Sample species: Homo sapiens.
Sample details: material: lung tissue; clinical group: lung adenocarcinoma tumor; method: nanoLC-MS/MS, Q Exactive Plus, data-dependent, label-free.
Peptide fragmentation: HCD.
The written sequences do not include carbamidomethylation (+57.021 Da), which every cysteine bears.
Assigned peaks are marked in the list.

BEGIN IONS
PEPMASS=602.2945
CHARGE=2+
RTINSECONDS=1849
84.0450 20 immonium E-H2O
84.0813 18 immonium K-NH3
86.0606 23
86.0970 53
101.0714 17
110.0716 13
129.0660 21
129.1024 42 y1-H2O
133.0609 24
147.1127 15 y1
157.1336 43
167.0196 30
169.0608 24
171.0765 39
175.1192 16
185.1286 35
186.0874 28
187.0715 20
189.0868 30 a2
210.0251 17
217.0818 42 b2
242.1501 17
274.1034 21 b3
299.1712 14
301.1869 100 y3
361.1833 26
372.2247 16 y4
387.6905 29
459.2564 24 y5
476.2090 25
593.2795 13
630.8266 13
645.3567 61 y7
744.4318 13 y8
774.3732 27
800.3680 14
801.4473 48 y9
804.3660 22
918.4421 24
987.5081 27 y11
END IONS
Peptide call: TDGEGVSVSAPGK, probability 99%
Modified residues: none; Formula: C49H82N14O21; Calculated monoisotopic mass: 1202.5779 Da; Intensity explained: 43%; Species: Homo sapiens; Precursor neutral mass: 1202.574 Da; Order not shown by the fragments: T1-D2, S7-V8, P11-G12